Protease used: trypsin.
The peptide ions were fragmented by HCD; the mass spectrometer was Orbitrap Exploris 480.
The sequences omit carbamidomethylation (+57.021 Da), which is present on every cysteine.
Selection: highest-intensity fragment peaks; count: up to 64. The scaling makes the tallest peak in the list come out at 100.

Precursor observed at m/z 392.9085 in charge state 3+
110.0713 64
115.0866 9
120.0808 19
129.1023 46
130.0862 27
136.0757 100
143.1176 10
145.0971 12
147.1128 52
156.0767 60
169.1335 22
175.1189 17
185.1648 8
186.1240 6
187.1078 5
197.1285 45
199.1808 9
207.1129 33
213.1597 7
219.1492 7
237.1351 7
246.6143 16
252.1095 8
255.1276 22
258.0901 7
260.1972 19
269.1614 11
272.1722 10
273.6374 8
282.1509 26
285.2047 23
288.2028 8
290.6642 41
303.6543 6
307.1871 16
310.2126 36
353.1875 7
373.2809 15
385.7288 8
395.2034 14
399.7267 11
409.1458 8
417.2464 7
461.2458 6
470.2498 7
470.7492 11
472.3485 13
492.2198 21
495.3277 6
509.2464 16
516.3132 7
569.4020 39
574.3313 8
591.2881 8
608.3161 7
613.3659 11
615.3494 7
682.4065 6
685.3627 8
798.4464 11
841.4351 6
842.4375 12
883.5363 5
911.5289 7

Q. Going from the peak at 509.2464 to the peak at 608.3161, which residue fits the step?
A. Difference 99.0697, in line with valine (V) (residue mass 99.0684).

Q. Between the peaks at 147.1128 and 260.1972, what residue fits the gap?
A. Gap of 113.0844 observed, consistent with residue mass 113.0841 for leucine or isoleucine (L/I).

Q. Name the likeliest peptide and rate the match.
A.
  KEHNVPVIIK - 0.99

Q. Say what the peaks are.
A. 147.1128 [y1], 260.1972 [y2], 373.2809 [y3], 472.3485 [y4], 569.4020 [y5], 285.2047 [y5 2+], 395.2034 [b3], 509.2464 [b4], 255.1276 [b4 2+], 608.3161 [b5], 353.1875 [b6 2+], 129.1023 [y1-H2O], 130.0862 [y1-NH3], 492.2198 [b4-NH3], 246.6143 [b4-NH3 2+], 591.2881 [b5-NH3], 310.2126 [int. PVI], 110.0713 [imm. H]

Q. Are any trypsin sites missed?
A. Cleavage was missed after K1, for a total of 1.